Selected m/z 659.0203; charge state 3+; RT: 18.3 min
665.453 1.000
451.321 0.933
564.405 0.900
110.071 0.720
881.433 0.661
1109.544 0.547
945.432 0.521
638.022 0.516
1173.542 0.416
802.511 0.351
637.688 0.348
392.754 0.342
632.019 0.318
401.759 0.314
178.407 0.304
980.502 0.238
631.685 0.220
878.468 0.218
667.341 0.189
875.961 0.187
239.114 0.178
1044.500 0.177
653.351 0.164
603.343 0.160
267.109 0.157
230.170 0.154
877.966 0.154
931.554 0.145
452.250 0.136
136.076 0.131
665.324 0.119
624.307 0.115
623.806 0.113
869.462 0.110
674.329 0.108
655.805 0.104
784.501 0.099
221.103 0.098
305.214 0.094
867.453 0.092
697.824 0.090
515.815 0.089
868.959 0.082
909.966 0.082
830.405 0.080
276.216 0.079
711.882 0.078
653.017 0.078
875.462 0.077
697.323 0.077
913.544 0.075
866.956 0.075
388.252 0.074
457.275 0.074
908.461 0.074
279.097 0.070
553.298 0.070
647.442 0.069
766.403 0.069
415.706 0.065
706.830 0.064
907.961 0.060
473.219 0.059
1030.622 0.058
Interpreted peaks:
| m/z | ion |
|---|---|
| 451.321 | y1 |
| 564.405 | y2 |
| 665.453 | y3 |
| 802.511 | y4 |
| 401.759 | y4++ |
| 931.554 | y5 |
| 1030.622 | y6 |
| 515.815 | y6++ |
| 711.882 | y9++ |
| 452.250 | b1 |
| 553.298 | b2 |
| 667.341 | b3 |
| 830.405 | b4 |
| 945.432 | b5 |
| 1044.500 | b6 |
| 1173.542 | b7 |
| 655.805 | b8++ |
| 647.442 | y3-H2O |
| 784.501 | y4-H2O |
| 392.754 | y4-H2O++ |
| 913.544 | y5-H2O |
| 457.275 | y5-H2O++ |
| 603.343 | b3-CH4SO |
| 766.403 | b4-CH4SO |
| 881.433 | b5-CH4SO |
| 980.502 | b6-CH4SO |
| 1109.544 | b7-CH4SO |
| 697.323 | b9-H2O++ |
| 637.688 | parent-CH4SO+++ |
| 653.017 | parent-H2O+++ |
| 653.351 | parent-NH3+++ |
| 221.103 | internal HT-H2O |
| 239.114 | internal HT |
| 267.109 | internal EH |
| 279.097 | internal YD |
| 110.071 | imm H |
| 136.076 | imm Y |
| 305.214 | intact tag |
| 638.022 | parent-CH4SO+++ iso1 |
| 697.824 | b9-H2O++ iso1 |
Proposed sequence: [TMTpro]-M[Oxidation]TNYDVEHTIK[TMTpro]
Confidence: very strong
Modified residues: a TMTpro tag on the N-terminus, oxidation on M1 and a TMTpro tag on K11
Formula: C74[13C]14H141N17[15N]4O27S
Matched intensity: 78%
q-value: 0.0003
Source protein: Annexin A6 (ANXA6, P08133)
Location: 569-579
Observed mass: 1974.039 Da

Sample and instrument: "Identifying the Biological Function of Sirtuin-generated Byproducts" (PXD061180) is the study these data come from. Sampled organism(s): Homo sapiens. The sample: strain: HCT116; material: cell lysate; extract: soluble fraction after 48-58 °C heat gradient; multiplexed treatments: water control, O-acetyl-ADP-ribose, ADP-ribose, nicotinamide, NAD, AMP (1 mM each). The protease used was trypsin. Instrument and fragmentation method: Orbitrap Fusion Lumos, HCD.